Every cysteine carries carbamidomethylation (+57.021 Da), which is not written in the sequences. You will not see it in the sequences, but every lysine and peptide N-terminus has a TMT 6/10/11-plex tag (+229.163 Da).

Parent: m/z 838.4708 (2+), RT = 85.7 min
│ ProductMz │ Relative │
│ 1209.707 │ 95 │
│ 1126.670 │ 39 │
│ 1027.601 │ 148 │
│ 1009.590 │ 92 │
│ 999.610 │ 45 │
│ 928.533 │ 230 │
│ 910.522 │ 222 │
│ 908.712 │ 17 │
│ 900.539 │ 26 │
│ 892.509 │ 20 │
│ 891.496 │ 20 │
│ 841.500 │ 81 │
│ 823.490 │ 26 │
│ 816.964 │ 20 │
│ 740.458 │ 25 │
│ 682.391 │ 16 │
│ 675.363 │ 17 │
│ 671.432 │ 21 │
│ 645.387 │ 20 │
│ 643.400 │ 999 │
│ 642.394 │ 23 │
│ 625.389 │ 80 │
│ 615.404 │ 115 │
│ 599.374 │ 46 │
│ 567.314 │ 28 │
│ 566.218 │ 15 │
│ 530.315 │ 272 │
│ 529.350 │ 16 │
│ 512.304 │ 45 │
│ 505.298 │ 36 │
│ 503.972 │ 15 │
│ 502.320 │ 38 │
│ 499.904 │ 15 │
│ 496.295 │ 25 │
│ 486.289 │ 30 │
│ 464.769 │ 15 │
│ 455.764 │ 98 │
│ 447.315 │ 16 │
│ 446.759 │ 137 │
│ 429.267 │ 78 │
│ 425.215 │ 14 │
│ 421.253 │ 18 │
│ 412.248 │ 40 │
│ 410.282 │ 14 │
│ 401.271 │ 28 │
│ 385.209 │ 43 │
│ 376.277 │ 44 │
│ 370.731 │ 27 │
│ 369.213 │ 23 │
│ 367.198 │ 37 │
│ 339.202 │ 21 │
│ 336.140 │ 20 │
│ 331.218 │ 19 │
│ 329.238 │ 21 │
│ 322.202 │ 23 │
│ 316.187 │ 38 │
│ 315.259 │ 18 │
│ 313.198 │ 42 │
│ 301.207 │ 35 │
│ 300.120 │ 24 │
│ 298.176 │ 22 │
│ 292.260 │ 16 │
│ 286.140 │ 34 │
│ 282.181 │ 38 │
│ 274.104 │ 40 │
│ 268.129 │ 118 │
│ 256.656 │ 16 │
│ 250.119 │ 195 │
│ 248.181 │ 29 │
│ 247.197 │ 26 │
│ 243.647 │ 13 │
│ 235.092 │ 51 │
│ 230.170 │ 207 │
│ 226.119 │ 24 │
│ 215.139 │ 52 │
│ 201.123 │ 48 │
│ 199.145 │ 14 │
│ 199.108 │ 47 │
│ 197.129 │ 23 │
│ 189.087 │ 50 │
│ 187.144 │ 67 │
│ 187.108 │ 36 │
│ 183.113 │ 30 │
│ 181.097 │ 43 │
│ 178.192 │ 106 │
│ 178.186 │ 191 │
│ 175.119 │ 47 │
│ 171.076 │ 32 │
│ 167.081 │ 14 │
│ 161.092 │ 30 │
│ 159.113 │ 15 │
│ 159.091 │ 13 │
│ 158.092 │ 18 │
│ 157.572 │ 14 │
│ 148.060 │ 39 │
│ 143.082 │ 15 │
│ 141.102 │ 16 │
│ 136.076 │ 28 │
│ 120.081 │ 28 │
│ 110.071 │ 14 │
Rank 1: AQTLPTSVVTITSE - 0.99
PTMs: only the fixed ones
Molecular formula: C70[13C]4H127N16[15N]O26
Error: +1.7 ppm
Bond coverage: 12 of 13
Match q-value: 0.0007
Taxon: Homo sapiens
Observed mass: 1674.927 Da
Order taken from the database: T10-I11
Peak assignments: 148.060 = y1, 235.092 = y2, 336.140 = y3, 301.207 = b1, 429.267 = b2, 530.315 = b3, 643.400 = b4, 740.458 = b5, 841.500 = b6, 928.533 = b7, 1027.601 = b8, 1126.670 = b9, 512.304 = b3-H2O, 625.389 = b4-H2O, 823.490 = b6-H2O, 910.522 = b7-H2O, 1009.590 = b8-H2O, 1209.707 = b10-H2O, 401.271 = a2, 502.320 = a3, 615.404 = a4, 900.539 = a7, 999.610 = a8, 159.113 = internal SV-CO, 161.092 = internal TS-CO, 171.076 = internal TS-H2O, 181.097 = internal PT-H2O, 183.113 = internal VT-H2O, 187.108 = internal SV, 187.144 = internal TL-CO, 189.087 = internal TS, 197.129 = internal TL-H2O, 199.108 = internal PT, 199.145 = internal VV, 201.123 = internal VT, 215.139 = internal TL, 268.129 = internal PTS-H2O, 286.140 = internal PTS, 298.176 = internal TIT-H2O, 316.187 = internal TIT, 385.209 = internal PTSV, 230.170 = cleaved tag

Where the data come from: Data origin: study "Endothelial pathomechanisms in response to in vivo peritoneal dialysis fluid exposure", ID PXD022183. Organism of origin: Homo sapiens. Proteins were subjected to digestion with trypsin. Fragmentation was carried out by HCD, with Q Exactive as the instrument.